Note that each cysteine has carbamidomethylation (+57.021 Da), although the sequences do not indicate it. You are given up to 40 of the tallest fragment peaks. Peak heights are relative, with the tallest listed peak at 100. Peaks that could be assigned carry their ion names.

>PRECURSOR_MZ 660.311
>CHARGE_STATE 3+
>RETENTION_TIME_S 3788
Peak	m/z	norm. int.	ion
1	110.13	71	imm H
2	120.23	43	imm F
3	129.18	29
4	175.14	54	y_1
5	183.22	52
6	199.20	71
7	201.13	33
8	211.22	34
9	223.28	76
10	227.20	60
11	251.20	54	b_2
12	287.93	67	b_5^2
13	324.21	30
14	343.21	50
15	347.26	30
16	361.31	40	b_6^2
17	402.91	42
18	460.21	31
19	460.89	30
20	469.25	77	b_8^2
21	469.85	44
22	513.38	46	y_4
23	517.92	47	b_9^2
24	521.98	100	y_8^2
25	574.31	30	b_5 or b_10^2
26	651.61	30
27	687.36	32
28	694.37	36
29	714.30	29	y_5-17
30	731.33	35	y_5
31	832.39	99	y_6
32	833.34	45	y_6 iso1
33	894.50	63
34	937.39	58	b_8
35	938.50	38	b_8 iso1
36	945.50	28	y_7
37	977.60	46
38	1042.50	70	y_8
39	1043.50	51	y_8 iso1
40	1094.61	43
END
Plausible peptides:
1. HIAHDFTDPLTW[Dioxidation]SHNR: very likely, 90%
Modified residues: dioxidation on W12
Formula: C87H123N27O27
Monoisotopic mass: 1977.9082 Da
Share of listed intensity explained: 56%
Bond coverage: 9 of 15
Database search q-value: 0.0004
Precursor neutral mass: 1977.911 Da
Residues the ladder does not order: H1-I2, A3-D5, T7-D8, S13-N15

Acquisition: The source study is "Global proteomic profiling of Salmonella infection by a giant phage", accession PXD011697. Source species: Salmonella phage SPN3US. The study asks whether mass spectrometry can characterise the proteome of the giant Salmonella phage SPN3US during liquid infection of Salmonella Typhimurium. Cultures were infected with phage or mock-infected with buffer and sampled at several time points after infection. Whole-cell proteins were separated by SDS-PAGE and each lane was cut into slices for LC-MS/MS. Recorded for this sample: material: cells; medium: M9CA medium with glucose. enzyme=trypsin. MS used: Orbitrap Fusion Lumos. Low-resolution MS/MS; allow 0.5 m/z on fragment masses.